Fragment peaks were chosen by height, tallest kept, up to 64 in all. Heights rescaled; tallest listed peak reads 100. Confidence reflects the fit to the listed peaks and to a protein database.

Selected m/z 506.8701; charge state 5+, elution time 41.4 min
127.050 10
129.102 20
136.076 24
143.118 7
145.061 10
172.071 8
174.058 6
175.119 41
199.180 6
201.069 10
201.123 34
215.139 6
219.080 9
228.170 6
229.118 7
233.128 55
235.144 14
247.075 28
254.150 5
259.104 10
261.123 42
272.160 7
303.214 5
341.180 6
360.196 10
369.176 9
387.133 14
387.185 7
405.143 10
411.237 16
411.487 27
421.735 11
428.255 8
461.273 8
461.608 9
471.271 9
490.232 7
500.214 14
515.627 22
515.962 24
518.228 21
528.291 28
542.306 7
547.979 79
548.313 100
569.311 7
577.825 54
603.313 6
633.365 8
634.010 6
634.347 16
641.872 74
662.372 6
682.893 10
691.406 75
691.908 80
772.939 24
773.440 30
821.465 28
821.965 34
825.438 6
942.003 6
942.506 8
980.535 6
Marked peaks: 175.119 -> y1 +R, 303.214 -> y2 +K, 421.735 -> y6++, 471.271 -> y7++ +V, 528.291 -> y8++ +N, 577.825 -> y9++ +V, 641.872 -> y10++ +K, 428.255 -> y10+++, 691.406 -> y11++ +V, 461.273 -> y11+++, 772.939 -> y12++ +Y, 515.627 -> y12+++, 821.465 -> y13++ +P, 547.979 -> y13+++, 634.010 -> y16+++ +SGN, 247.075 -> b2 +MD, 518.228 -> b5 +ITG, 662.372 -> y5-NH3, 825.438 -> y6-NH3, 569.311 -> y9-NH3++, 633.365 -> y10-NH3++, 682.893 -> y11-NH3++, 942.003 -> y16-NH3++, 500.214 -> b5-H2O, 219.080 -> a2, 490.232 -> a5, 127.050 -> internal-SG-H2O, 145.061 -> internal-SG, 172.071 -> internal-GN, 201.123 -> internal-LS, 215.139 -> internal-IT, 228.170 -> internal-VK, 229.118 -> internal-DI, 233.128 -> internal-PY-CO, 254.150 -> internal-ITG-H2O, 259.104 -> internal-SGN, 261.123 -> internal-PY, 272.160 -> internal-ITG, 387.185 -> internal-DITG, 136.076 -> immonium Y, 461.608 -> y11+++ isotope, 515.962 -> y12+++ isotope, 548.313 -> y13+++ isotope, 691.908 -> y11++ isotope, 773.440 -> y12++ isotope, 821.965 -> y13++ isotope, 942.506 -> y16-NH3++ isotope
Rank 1: MDITGLSGNPYVKVNVYYGRKR
Estimated confidence: near certain, 99%
Elemental formula: C113H180N32O32S
Calculated monoisotopic mass: 2529.3162 Da
Cleavages seen: 13 of 21
Stretches of unproven order: M1-D2, I3-G5, S7-N9, Y17-R20

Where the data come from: The sample under study is from Homo sapiens. The proteins had been digested by trypsin. Precursor fragmentation: HCD.